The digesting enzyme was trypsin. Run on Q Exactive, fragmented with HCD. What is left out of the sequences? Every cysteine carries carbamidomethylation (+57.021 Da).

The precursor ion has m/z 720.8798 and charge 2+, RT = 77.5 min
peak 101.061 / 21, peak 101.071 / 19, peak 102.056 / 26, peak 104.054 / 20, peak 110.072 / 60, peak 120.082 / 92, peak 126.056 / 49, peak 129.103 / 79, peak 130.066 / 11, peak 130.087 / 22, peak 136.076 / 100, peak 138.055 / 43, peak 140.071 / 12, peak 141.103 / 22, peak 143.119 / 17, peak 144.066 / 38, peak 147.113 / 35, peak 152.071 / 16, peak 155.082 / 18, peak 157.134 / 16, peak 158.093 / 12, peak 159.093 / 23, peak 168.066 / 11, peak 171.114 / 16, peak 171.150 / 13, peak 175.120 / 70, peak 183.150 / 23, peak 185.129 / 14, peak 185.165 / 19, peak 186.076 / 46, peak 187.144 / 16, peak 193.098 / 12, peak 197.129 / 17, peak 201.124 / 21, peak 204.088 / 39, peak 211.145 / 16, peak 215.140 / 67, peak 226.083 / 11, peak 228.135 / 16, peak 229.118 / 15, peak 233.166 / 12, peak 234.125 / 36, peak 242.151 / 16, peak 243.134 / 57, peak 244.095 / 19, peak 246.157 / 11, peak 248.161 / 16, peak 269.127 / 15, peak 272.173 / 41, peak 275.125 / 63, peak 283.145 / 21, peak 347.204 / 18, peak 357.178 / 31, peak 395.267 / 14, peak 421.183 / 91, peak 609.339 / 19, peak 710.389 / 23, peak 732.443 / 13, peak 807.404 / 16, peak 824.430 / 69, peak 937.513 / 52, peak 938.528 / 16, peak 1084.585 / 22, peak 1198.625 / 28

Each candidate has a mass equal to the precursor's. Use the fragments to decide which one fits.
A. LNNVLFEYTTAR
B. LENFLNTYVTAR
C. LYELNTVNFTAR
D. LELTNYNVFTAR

Which one? B, LENFLNTYVTAR. Ion matches (b and y): 4 for A, 11 for B, 3 for C and 5 for D.

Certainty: almost certain, 99%
Peaks accounted for:
immonium Y	136.076
immonium F	120.082
y1	175.120
y7	824.430
a2	215.140
b2	243.134
y8	937.513
b3	357.178
y10	1198.625
immonium E	102.056
y6	710.389
y9	1084.585
y5	609.339
y3	347.204
y7-NH3	807.404
y1-NH3	158.093
y2	246.157